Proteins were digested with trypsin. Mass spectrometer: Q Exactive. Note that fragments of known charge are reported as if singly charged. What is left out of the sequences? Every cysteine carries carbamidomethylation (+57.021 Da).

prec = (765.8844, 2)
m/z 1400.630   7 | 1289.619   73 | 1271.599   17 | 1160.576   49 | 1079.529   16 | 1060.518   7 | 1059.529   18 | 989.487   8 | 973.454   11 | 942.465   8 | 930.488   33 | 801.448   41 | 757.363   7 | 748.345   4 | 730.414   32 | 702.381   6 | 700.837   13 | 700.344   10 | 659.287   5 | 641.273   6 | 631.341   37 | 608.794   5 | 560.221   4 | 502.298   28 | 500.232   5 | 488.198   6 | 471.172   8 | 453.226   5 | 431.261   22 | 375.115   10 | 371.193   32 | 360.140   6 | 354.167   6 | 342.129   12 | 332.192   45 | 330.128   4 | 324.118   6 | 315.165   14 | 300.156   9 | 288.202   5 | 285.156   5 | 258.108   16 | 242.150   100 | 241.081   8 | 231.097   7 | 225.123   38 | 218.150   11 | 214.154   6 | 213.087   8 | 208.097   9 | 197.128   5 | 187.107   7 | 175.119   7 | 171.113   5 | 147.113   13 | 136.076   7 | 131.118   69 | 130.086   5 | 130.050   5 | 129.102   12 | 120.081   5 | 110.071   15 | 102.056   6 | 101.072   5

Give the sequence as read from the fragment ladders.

The precursor appears at m/z 765.8844 with charge 2+; its neutral mass is 1529.754 Da.

y-ion ladder, read starting at the C-terminus, from H2O plus a proton (19.018):
y1 147.113: +128.095 = K
y2 218.150: +71.037 = A
y3 332.192: +114.042 = N
y4 431.261: +99.069 = V
y5 502.298: +71.037 = A
y6 631.341: +129.043 = E
y7 730.414: +99.073 = V
y8 801.448: +71.034 = A
y9 930.488: +129.040 = E
y10 1059.529: +129.041 = E
y11 1160.576: +101.047 = T
y12 1289.619: +129.043 = E
Difference between MH+ and the last y ion: 241.14 = a gap that may be L/I + Q (this step gives no order)

Starting from a proton (1.007), the b series reads from the N-terminus:
b2 242.150: +241.143 = a gap that may be L/I + Q (this step gives no order)
b3 371.193: +129.043 = E

Combined: [241.143]ETEEAVEAVNAK. These steps give only the mass of each gap.

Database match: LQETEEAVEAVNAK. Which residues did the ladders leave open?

- LQ: calculated 241.143, observed 241.143
Total: 1529.757 Da calculated, 1529.754 Da from the precursor.

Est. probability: 99%
Annotation: 101.07 [Q immonium], 102.06 [E immonium], 129.10 [y1-18], 130.09 [y1-17], 147.11 [y1], 171.11 [int AV], 213.09 [int ET-18], 214.15 [a2], 218.15 [y2], 225.12 [b2-17], 231.10 [int ET], 242.15 [b2], 258.11 [int QE], 285.16 [int AVN], 300.16 [int EAV], 315.17 [y3-17], 330.13 [int EEA], 332.19 [y3], 342.13 [int ETE-18], 354.17 [b3-17], 360.14 [int ETE], 371.19 [b3], 431.26 [y4], 488.20 [int QETE], 502.30 [y5], 631.34 [y6], 700.34 [y13-18(2+)], 730.41 [y7], 801.45 [y8], 930.49 [y9], 1059.53 [y10], 1160.58 [y11], 1271.60 [y12-18], 1289.62 [y12]